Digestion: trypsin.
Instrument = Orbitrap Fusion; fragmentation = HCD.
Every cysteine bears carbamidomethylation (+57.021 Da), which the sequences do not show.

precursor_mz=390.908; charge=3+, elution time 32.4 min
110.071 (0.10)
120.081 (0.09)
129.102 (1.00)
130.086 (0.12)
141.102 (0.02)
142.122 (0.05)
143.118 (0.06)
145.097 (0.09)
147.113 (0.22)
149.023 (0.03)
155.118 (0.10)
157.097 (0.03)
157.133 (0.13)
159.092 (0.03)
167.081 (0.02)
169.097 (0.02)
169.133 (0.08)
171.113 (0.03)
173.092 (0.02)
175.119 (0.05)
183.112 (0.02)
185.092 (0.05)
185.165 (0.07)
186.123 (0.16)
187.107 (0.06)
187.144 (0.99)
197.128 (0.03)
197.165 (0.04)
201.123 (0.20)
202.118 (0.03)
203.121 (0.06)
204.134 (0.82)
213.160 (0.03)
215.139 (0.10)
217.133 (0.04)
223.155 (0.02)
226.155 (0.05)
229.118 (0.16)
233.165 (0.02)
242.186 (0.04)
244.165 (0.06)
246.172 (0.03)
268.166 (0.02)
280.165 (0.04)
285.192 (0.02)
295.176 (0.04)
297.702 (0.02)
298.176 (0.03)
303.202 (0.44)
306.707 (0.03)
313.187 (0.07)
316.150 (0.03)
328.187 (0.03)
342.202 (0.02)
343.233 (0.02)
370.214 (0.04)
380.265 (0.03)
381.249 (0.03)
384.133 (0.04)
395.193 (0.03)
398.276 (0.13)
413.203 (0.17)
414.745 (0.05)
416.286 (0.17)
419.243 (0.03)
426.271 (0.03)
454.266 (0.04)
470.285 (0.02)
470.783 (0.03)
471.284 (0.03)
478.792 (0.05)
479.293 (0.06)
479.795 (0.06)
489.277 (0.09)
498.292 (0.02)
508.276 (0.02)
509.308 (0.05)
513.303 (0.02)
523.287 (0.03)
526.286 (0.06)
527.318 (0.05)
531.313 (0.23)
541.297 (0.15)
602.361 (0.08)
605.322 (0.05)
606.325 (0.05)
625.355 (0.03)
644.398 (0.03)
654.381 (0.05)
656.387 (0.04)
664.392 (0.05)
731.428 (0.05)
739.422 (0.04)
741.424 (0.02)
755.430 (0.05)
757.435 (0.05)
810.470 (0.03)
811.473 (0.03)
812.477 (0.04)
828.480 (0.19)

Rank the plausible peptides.
TLKPSLDLVGK (confidence 99%)

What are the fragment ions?
  147.113 y1 +K
  204.134 y2 +G
  303.202 y3 +V
  416.286 y4 +L
  531.313 y5 +D
  644.398 y6 +L
  731.428 y7 +S
  828.480 y8 +P
  414.745 y8^2+
  478.792 y9^2+ +K
  215.139 b2 +TL
  343.233 b3 +K
  527.318 b5 +PS
  755.430 b7 +LD
  129.102 y1-18
  130.086 y1-17
  186.123 y2-18
  187.107 y2-17
  285.192 y3-18
  398.276 y4-18
  513.303 y5-18
  810.470 y8-18
  197.128 b2-18
  509.308 b5-18
  187.144 a2
  157.097 internal VG
  167.081 internal PS-18
  183.112 internal SL-18
  185.092 internal PS
  185.165 internal LV-28
  201.123 internal SL
  213.160 internal LV
  226.155 internal KP
  229.118 internal LD
  242.186 internal LK
  280.165 internal PSL-18
  295.176 internal KPS-18
  298.176 internal PSL
  313.187 internal KPS
  316.150 internal SLD
  328.187 internal DLV
  342.202 internal LDL
  413.203 internal PSLD
  426.271 internal LKPS
  526.286 internal PSLDL
  625.355 internal PSLDLV

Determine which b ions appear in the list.
b2, b3, b5 and b7.